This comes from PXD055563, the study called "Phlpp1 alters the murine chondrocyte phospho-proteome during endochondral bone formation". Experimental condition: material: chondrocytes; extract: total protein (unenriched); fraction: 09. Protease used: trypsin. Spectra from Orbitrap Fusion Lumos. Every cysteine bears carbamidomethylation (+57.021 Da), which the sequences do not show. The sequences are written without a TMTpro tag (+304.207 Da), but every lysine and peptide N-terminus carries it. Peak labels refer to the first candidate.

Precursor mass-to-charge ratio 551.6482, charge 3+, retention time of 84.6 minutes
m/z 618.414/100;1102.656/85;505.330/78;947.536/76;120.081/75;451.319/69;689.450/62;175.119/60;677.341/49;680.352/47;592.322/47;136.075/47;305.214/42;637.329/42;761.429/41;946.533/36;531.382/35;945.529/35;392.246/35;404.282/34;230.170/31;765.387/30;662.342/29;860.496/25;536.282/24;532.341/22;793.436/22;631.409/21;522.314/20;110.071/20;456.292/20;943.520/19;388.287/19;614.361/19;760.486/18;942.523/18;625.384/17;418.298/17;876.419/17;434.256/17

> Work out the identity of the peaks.
y1 +R: 175.119
y4 +FVD: 536.282
y5 +T: 637.329
y6 +Q: 765.387
b1 +S: 392.246
b2 +L: 505.330
b3 +L: 618.414
b4 +A: 689.450
b5 +A: 760.486
y7-NH3: 876.419
immonium F: 120.081
cleaved tag: 305.214

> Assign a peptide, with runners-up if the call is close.
SLLAAQQTFVDR
Estimated probability: 99%
Could also be: none found